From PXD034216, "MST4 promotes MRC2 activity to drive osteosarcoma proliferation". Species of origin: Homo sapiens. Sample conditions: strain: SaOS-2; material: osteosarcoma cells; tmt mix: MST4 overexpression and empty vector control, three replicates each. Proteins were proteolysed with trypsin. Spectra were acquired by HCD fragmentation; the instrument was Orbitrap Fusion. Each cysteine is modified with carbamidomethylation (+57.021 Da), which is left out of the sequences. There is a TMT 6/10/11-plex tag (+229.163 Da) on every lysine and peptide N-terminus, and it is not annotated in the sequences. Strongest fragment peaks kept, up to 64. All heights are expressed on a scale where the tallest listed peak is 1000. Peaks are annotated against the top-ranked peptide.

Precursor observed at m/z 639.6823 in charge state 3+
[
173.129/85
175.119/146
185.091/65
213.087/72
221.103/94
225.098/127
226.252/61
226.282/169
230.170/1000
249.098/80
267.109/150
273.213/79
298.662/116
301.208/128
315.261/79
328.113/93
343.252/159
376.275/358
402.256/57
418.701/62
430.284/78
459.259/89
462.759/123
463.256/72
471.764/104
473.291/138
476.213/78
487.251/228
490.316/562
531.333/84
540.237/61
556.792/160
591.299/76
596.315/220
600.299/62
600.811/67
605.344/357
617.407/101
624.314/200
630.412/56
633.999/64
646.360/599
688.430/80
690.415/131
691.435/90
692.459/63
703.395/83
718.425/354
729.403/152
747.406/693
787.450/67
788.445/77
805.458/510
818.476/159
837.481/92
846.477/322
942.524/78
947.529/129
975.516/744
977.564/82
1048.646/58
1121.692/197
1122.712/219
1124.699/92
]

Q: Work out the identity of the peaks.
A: 376.275 y1 +K, 490.316 y2 +N, 605.344 y3 +D, 718.425 y4 +L, 805.458 y5 +S, 942.524 y6 +H, 471.764 y6^2, 343.252 b1 +L, 430.284 b2 +S, 531.333 b3 +T, 646.360 b4 +D, 747.406 b5 +T, 846.477 b6 +V, 975.516 b7 +E, 556.792 b8^2 +H, 600.299 b9^2 +S, 473.291 y2-17, 787.450 y5-18, 462.759 y6-18^2, 463.256 y6-17^2, 729.403 b5-18, 591.299 b9-18^2, 315.261 a1, 818.476 a6, 633.999 parent-17^3, 225.098 internal-HS, 249.098 internal-EH-18, 267.109 internal-EH, 230.170 tag ion

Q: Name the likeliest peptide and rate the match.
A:
#1 LSTDTVEHSLDNK [very strong, 99%]

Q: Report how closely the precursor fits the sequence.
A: Compared with the calculated m/z (639.6825), the error amounts to -0.3 ppm.

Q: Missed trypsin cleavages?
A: No.

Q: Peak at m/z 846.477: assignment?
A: m/z 846.477 is b6: the first 6 residues (LSTDTV), charge 1+.

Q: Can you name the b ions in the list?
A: b1, b2, b3, b4, b5, b6, b7, b8 and b9.